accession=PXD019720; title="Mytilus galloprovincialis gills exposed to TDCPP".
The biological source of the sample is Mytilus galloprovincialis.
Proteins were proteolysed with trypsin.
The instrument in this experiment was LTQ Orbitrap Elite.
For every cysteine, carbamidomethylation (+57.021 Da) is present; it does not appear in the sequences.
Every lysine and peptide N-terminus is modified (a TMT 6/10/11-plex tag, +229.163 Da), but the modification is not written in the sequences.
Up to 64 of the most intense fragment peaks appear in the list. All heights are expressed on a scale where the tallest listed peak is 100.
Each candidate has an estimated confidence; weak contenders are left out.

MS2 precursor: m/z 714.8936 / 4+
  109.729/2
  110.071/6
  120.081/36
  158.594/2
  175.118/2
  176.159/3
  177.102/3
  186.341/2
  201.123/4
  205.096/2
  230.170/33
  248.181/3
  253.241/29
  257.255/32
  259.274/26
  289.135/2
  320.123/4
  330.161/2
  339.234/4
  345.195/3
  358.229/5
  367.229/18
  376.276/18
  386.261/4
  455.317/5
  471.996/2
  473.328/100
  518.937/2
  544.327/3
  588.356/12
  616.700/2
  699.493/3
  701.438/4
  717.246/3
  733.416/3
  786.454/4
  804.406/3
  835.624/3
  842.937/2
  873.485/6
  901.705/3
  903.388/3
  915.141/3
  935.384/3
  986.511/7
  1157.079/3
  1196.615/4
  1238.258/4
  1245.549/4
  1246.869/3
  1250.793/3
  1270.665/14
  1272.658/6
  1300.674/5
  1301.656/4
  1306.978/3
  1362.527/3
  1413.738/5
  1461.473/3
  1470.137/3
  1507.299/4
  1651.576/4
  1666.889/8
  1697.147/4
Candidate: HPKPDFGDLSNLGFGDLDPK
ID confidence: 90%
Mods: only the fixed ones | Monoisotopic mass: 2855.5426 Da | Precursor mass error: +0.9 ppm | Protein: Creatine kinase (MGAL_10B074657, A0A8B6CKS3) | Residues whose order the peaks leave open: P2-L9, S10-N11, L12-F14, G15-D16
Assignments:
* 110.071 = imm H
* 120.081 = imm F
* 177.102 = internal FG-CO
* 201.123 = internal LS
* 205.096 = internal FG
* 230.170 = cleaved tag
* 320.123 = internal DFG
* 339.234 = a1
* 367.229 = b1
* 376.276 = y1
* 455.317 = y2-H2O
* 473.328 = y2
* 588.356 = y3
* 701.438 = y4
* 733.416 = b9++
* 873.485 = y6
* 1666.889 = b11